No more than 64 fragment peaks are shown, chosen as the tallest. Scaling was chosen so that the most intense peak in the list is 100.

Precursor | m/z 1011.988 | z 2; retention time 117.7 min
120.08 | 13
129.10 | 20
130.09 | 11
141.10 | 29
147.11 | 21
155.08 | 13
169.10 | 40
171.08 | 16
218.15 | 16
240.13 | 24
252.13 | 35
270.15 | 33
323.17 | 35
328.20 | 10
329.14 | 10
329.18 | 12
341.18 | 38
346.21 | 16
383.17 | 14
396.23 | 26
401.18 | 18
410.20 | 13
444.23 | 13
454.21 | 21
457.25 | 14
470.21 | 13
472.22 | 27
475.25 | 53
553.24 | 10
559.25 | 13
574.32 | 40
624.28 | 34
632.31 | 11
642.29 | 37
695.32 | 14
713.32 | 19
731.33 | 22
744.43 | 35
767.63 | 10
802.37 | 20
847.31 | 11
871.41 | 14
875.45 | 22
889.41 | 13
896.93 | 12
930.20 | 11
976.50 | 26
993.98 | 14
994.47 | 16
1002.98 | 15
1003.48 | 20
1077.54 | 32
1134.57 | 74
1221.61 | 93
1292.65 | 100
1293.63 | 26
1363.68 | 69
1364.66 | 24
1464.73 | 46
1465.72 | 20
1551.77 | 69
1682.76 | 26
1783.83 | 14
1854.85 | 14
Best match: APATMSTAASGTTMGLVEQAK, 0.90
PTMs: none; Formula: C83H143N23O31S2; Calculated mass: 2021.9762 Da; Bond coverage: 17 of 20; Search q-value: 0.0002; Protein: Calcium/calmodulin-dependent protein kinase type II subunit beta (CAMK2B, Q13554); Species: Homo sapiens; Measured neutral mass: 2021.961 Da; Termini: one end was not made by the enzyme; Order not fixed by the main ion series: A1-P2, G11-T12, G15-L16
Peaks accounted for:
129.10 → y1-H2O
130.09 → y1-NH3
141.10 → a2
147.11 → y1
169.10 → b2
218.15 → y2
240.13 → b3
252.13 → int(PAT-H2O)
270.15 → int(PAT)
323.17 → b4-H2O
328.20 → y3-H2O
329.14 → int(EQA)
329.18 → y3-NH3
341.18 → b4
346.21 → y3
401.18 → int(PATM)
444.23 → a5
454.21 → b5-H2O
457.25 → y4-H2O
472.22 → b5
475.25 → y4
559.25 → b6
574.32 → y5
642.29 → b7-H2O
713.32 → b8-H2O
731.33 → b8
744.43 → y7
802.37 → b9
871.41 → b10-H2O
875.45 → y8
889.41 → b10
976.50 → y9
1002.98 → precursor-H2O++
1003.48 → precursor-NH3++
1134.57 → y11
1221.61 → y12
1292.65 → y13
1363.68 → y14
1464.73 → y15
1551.77 → y16
1783.83 → y18

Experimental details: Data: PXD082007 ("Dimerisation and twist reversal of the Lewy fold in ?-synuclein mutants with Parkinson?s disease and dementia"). The sample under study is from Homo sapiens. The sample was digested using trypsin. Spectra were acquired by HCD fragmentation.